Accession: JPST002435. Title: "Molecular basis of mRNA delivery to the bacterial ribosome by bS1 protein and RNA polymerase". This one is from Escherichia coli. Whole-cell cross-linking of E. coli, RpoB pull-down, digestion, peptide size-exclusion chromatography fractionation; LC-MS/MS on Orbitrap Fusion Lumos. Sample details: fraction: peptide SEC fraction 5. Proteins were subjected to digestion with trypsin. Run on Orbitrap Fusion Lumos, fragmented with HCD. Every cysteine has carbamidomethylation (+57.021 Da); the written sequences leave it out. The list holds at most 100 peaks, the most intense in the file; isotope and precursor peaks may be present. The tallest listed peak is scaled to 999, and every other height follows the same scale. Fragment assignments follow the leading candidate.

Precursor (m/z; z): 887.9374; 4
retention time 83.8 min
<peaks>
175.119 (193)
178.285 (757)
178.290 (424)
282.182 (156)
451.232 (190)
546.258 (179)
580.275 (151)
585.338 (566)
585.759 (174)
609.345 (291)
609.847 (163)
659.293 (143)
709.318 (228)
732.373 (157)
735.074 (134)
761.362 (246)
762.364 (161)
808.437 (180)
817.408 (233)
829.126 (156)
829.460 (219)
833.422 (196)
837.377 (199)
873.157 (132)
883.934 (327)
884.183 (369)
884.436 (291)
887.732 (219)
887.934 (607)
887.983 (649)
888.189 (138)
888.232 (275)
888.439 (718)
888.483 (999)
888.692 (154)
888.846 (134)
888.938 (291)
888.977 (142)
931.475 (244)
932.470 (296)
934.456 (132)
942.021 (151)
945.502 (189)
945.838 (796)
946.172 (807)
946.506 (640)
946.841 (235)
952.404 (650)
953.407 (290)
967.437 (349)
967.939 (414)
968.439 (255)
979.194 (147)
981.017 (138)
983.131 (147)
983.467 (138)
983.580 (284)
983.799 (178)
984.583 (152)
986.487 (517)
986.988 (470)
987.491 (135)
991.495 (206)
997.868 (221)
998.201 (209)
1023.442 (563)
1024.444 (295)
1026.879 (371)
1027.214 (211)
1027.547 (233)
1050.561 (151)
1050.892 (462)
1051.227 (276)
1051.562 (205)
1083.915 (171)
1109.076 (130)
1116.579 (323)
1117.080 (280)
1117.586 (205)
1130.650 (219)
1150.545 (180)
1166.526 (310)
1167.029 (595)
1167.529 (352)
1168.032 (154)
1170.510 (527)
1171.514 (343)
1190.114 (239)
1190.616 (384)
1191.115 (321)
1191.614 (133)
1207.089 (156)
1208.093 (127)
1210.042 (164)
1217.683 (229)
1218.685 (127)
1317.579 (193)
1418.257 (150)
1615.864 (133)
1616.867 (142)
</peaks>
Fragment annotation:
y1	175.119
y3	451.232
internal-PGLYD	546.258
y4	580.275
y9²⁺	585.759
b11²⁺	609.345
b11²⁺+i	609.847
y10²⁺	659.293
y5	709.318
b15²⁺	808.437
y6	837.377
precursor⁴⁺	887.934
precursor⁴⁺+i	888.189
b18²⁺	942.021
y7	952.404
y7+i	953.407
y16²⁺	967.437
y16²⁺+i	967.939
y16²⁺+2i	968.439
b9	983.580
b9+i	984.583
y8	1023.442
y8+i	1024.444
b21²⁺	1116.579
b21²⁺+i	1117.080
b21²⁺+2i	1117.586
b10	1130.650
y20²⁺	1166.526
y20²⁺+i	1167.029
y20²⁺+2i	1167.529
y20²⁺+3i	1168.032
y9	1170.510
y9+i	1171.514
b22²⁺	1190.114
b22²⁺+i	1190.616
b22²⁺+2i	1191.115
b22²⁺+3i	1191.614
y21²⁺	1210.042
b11	1217.683
b11+i	1218.685
y10	1317.579
b15	1615.864
b15+i	1616.867
Proposed peptides:
* LLKGEDITLFSPSDVPGLYDAFFADQEEFER - 0.99
Modifications: none | Elemental formula: C163H238N36O53 | Theoretical neutral mass: 3547.7035 Da | Precursor mass error: +4.8 ppm | Intensity explained: 41% | Cleavages seen: 14 of 30 | Organism: Escherichia coli | Observed mass: 3547.720 Da | Order not fixed by the main ion series: L1-L9, P12-V15, P16-L18, Y19-A21, F29-E30